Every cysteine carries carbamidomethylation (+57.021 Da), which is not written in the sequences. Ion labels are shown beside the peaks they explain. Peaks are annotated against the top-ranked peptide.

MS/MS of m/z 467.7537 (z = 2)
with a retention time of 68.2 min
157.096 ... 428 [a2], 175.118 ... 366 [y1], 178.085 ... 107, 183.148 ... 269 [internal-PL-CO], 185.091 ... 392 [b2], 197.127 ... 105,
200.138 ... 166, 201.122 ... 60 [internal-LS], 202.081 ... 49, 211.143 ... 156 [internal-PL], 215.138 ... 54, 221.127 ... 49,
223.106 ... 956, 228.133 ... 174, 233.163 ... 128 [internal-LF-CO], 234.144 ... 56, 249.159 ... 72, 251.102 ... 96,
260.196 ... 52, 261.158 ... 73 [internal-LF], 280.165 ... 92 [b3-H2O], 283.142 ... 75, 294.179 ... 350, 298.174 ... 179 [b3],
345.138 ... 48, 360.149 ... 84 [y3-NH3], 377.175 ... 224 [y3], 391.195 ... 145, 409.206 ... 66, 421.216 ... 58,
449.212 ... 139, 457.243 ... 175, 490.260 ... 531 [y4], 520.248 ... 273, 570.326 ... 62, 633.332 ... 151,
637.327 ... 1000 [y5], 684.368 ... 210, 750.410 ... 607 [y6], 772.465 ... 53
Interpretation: SPLFLSDR (0.95)
Formula: C42H67N11O13
Intensity explained: 55%
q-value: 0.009

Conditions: Protein cleavage by trypsin. Data acquired on Q Exactive.